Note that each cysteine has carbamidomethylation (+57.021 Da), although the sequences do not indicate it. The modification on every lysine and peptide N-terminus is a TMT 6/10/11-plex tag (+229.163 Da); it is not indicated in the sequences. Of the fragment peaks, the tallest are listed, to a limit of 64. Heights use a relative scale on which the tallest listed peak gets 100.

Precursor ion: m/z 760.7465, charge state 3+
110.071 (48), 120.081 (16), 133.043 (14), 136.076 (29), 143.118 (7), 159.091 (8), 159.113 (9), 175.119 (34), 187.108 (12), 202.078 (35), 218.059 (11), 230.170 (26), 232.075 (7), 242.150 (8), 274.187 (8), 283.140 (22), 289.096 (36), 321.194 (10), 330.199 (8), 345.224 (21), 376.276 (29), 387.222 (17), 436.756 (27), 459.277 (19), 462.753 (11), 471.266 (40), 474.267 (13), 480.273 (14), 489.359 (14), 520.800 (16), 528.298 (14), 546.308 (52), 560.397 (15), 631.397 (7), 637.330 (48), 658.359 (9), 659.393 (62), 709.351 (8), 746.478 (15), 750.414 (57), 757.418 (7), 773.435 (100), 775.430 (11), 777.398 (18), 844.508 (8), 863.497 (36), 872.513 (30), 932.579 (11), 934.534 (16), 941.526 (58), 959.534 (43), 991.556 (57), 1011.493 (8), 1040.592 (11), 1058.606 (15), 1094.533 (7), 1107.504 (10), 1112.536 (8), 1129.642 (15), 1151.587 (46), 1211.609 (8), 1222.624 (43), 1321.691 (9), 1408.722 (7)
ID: TQSLNVSVACGAILYEAVR
Confidence in the match: confident, 99%
Lower-ranked matches: none
Modifications: only the fixed ones; Theoretical neutral mass: 2279.2147 Da; Matched intensity: 66%; Bond coverage: 17 of 18; Neutral mass: 2279.218 Da
Interpreted peaks: y1 = 175.119, y2 = 274.187, y3 = 345.224, y4 = 474.267, y5 = 637.330, y6 = 750.414, y7 = 863.497, y8 = 934.534, y9 = 991.556, y10 = 1151.587, y11 = 1222.624, y12 = 1321.691, y13 = 1408.722, b2 = 459.277, b3 = 546.308, b4 = 659.393, b5 = 773.435, b7 = 959.534, b8 = 1058.606, b9 = 1129.642, b3-H2O = 528.298, b7-H2O = 941.526, b8-H2O = 1040.592, a4 = 631.397, internal VS-CO = 159.113, internal VS = 187.108, internal CG = 218.059, internal AC = 232.075, internal GAI = 242.150, internal ACG = 289.096, immonium C(cam) = 133.043, immonium Y = 136.076, whole tag = 230.170

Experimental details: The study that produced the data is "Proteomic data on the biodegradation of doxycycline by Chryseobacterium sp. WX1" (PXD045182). Taxon: Chryseobacterium sp. P567. Recorded for this sample: strain: WX1; material: cells; time: 24 h; medium: doxycycline degradation medium. The protein sample was treated with trypsin for digestion. Note that the data were acquired on Orbitrap Exploris 480 with HCD fragmentation.